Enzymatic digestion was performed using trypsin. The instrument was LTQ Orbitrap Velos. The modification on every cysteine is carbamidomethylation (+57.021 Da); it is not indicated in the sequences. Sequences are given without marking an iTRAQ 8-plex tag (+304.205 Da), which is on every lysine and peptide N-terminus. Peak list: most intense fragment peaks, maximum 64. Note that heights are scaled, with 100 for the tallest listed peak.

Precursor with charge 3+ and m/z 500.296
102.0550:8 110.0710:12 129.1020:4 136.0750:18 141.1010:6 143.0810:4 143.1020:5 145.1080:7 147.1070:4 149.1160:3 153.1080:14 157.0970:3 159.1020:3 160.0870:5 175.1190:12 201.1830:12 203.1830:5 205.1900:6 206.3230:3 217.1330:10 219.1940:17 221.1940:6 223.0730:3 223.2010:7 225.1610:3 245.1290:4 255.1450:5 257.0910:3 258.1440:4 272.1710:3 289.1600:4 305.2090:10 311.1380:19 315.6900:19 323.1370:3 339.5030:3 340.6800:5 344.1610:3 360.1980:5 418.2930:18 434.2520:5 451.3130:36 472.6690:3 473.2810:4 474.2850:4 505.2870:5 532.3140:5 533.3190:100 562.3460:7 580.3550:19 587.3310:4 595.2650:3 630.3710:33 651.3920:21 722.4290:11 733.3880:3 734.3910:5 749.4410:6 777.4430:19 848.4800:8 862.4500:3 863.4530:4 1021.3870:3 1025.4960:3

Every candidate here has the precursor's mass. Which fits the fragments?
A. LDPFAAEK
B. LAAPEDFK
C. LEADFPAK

A, LDPFAAEK.

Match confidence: 0.99
Peak annotations: 102.0550 immonium E, 143.0810 internal AA, 305.2090 whole tag, 418.2930 b1, 451.3130 y1, 533.3190 b2, 562.3460 y2-H2O, 580.3550 y2, 630.3710 b3, 651.3920 y3, 722.4290 y4, 749.4410 a4, 777.4430 b4, 848.4800 b5